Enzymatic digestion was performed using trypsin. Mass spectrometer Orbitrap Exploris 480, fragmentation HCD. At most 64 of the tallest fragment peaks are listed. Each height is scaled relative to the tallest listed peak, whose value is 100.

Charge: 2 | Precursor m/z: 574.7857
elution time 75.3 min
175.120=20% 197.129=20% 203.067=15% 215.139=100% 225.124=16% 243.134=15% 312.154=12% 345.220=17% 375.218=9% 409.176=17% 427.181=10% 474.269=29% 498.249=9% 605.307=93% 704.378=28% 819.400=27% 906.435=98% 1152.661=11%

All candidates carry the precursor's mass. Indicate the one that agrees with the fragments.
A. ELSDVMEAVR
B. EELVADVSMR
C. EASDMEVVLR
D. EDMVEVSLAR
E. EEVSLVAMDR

The answer is ELSDVMEAVR, option A. The b and y ion matches total 8 for A, 1 for B, 1 for C, 1 for D and 2 for E.

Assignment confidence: 99%
Annotated peaks: 215.139 [a2]; 906.435 [y8]; 605.307 [y5]; 474.269 [y4]; 704.378 [y6]; 819.400 [y7]; 175.120 [y1]; 345.220 [y3]; 225.124 [b2-H2O]; 243.134 [b2]; 203.067 [SD internal]; 312.154 [b3-H2O]; 427.181 [b4-H2O]